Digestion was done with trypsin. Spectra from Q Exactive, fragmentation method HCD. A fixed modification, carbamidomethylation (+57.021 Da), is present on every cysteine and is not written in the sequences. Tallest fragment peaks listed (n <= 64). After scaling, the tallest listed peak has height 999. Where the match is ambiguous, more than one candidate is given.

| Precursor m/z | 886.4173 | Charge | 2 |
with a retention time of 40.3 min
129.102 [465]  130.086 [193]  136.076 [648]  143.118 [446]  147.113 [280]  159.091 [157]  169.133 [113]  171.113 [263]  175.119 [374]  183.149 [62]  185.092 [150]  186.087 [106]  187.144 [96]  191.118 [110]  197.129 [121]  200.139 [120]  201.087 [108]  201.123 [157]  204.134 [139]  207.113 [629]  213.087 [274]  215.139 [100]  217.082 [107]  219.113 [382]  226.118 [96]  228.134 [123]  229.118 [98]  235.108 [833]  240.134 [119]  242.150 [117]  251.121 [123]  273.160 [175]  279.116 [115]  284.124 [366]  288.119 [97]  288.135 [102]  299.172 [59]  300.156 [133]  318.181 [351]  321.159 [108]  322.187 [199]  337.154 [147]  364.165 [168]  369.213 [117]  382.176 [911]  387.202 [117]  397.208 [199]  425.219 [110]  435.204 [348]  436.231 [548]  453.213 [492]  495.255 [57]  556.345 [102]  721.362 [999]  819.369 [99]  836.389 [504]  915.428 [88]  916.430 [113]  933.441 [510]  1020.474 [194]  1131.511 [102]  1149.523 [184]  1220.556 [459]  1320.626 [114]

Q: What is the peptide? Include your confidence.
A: SFFAVAESPN[+0.9840]GIDNFR
Reliability: 0.99

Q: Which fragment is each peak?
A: 175.119 is y1 | 322.187 is y2 | 436.231 is y3 | 721.362 is y6 | 836.389 is y7 | 933.441 is y8 | 1020.474 is y9 | 1149.523 is y10 | 1220.556 is y11 | 235.108 is b2 | 382.176 is b3 | 453.213 is b4 | 819.369 is y7-NH3 | 915.428 is y8-H2O | 1131.511 is y10-H2O | 364.165 is b3-H2O | 435.204 is b4-H2O | 207.113 is a2 | 425.219 is a4 | 143.118 is internal AV-CO | 171.113 is internal AV | 185.092 is internal SP | 191.118 is internal FA-CO | 201.087 is internal AE | 201.123 is internal ID-CO | 213.087 is internal PN[+0.9840] | 217.082 is internal ES | 219.113 is internal FA | 229.118 is internal ID | 242.150 is internal AVA | 288.119 is internal AES | 300.156 is internal VAE | 318.181 is internal FAV

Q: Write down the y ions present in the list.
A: y1, y2, y3, y6, y7, y8, y9, y10 and y11.